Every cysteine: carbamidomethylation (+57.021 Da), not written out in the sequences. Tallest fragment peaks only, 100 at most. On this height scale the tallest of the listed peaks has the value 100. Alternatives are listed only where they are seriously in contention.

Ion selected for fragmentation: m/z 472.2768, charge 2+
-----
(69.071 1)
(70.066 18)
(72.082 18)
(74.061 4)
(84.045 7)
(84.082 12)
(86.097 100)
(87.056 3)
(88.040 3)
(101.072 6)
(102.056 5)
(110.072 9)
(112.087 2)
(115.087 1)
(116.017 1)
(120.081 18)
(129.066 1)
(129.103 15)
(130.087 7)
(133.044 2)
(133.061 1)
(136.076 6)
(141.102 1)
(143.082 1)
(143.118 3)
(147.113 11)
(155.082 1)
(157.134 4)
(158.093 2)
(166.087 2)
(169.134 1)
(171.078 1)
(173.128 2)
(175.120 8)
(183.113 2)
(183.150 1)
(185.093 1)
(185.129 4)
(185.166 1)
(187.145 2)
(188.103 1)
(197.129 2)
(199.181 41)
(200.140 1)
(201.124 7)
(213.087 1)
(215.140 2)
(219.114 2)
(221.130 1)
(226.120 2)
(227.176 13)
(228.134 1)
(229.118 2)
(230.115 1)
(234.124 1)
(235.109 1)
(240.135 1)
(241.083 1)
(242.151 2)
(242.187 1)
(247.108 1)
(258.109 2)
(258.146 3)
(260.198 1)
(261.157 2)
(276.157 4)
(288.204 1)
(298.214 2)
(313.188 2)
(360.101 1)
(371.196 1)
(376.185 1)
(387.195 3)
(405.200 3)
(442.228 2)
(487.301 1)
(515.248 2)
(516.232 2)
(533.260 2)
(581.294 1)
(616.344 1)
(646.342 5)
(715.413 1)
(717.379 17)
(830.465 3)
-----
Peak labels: 147.11 -> y1; 276.16 -> y2; 405.20 -> y3; 533.26 -> y4; 646.34 -> y5; 717.38 -> y6; 830.47 -> y7; 227.18 -> b2; 298.21 -> b3; 129.10 -> y1-H2O; 130.09 -> y1-NH3; 258.15 -> y2-H2O; 515.25 -> y4-H2O; 516.23 -> y4-NH3; 199.18 -> a2; 157.13 -> int(LA-CO); 185.13 -> int(LA); 230.12 -> int(QE-CO); 242.15 -> int(LQ); 258.11 -> int(QE); 313.19 -> int(ALQ); 371.20 -> int(LQE); 442.23 -> int(ALQE); 84.05 -> Imm-E-H2O; 84.08 -> Imm-K-NH3; 86.10 -> Imm-L/I; 101.07 -> Imm-Q; 102.06 -> Imm-E
Rank 1: LLALQEEK
Match confidence: very strong
Elemental formula: C42H74N10O14
Share of listed intensity explained: 63%
Bond coverage: 7 of 7
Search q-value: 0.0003
From protein: G protein pathway suppressor 2 (GPS2, Q13227)
Organism: Homo sapiens
Order not fixed by the main ion series: none

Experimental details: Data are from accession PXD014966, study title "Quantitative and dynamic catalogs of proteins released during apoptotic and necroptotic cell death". The sample is from Homo sapiens. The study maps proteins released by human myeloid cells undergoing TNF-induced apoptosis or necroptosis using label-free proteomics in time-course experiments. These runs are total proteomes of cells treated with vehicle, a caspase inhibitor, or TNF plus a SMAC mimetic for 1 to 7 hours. Recorded for this sample: time: 1 h; method: label-free. The digest was prepared with trypsin. Method used for fragmentation: HCD.